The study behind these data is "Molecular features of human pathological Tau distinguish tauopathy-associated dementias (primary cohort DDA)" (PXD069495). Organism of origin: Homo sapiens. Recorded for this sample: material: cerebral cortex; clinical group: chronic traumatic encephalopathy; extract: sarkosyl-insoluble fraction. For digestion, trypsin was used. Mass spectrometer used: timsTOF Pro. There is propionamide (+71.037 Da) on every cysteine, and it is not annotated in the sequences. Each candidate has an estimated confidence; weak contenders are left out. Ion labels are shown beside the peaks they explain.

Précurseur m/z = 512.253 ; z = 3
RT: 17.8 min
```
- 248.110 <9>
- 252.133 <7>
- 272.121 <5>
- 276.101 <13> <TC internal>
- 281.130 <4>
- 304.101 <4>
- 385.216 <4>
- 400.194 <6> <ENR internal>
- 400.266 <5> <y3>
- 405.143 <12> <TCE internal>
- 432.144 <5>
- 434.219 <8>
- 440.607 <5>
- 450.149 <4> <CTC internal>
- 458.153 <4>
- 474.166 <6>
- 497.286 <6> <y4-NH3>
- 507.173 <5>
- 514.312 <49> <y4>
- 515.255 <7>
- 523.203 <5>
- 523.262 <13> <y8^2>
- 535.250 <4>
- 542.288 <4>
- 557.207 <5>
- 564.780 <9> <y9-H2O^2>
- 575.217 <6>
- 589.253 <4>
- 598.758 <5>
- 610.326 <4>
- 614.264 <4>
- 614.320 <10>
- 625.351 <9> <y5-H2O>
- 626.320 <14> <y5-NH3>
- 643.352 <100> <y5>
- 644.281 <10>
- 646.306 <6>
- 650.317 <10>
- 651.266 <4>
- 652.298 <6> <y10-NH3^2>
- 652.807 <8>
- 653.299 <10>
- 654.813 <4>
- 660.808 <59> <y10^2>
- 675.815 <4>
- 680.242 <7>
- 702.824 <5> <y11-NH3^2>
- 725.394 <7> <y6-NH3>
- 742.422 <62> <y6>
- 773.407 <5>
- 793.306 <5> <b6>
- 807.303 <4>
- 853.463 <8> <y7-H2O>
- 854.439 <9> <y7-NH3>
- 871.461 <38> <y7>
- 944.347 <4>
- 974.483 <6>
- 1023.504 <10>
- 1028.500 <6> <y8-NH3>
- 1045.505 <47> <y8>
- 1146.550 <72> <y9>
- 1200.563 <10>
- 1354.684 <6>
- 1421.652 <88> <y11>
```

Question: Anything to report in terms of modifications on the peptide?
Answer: No reportable modification.

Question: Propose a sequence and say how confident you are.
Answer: ITCTCEVENRPK 0.99